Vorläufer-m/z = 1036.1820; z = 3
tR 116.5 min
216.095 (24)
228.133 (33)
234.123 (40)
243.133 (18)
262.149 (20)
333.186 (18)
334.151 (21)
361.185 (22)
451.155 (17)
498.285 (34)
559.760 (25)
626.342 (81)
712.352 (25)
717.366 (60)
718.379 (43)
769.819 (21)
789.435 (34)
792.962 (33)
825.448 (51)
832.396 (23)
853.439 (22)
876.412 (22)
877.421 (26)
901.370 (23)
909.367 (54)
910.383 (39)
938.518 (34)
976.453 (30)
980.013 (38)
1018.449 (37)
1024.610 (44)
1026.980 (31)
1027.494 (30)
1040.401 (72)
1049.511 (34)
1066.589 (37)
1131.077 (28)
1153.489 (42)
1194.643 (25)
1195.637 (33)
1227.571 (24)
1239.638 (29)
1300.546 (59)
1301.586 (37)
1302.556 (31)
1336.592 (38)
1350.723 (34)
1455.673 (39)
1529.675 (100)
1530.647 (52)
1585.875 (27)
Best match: RGVQAAEILGAQGVQVGTAFLMC(cam)AESEASR - 0.90
Chemical formula: C130H216N40O44S2 | Calculated monoisotopic mass: 3105.5336 Da | Precursor error: -3.0 ppm | Explained intensity: 40% | Bonds covered: 14 of 29 | Taxon: Bacillus atrophaeus | Precursor neutral mass: 3105.524 Da | Order taken from the database: R1-I8, Q15-V16, G17-A19, C23-E27, S29-R30
Peaks accounted for: y14 1529.68, b13++ 626.34, y9 1040.40, y11 1300.55, y8 909.37, b8 825.45, y10 1153.49, b11 1066.59, b14 1350.72, b16++ 789.44, b9 938.52, b10++ 498.29, b12 isotope 1195.64, b12 1194.64, y2 262.15, y3 333.19

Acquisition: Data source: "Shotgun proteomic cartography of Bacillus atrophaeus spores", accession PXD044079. Sample: Bacillus atrophaeus ATCC 9372. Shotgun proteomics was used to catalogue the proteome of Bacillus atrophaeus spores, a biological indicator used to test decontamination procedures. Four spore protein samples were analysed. Experimental condition: strain: ATCC 9372; material: spores; extract: SDS-PAGE single band, trypsin digest. Enzyme used for proteolysis: trypsin. The mass spectrometer was Q Exactive HF.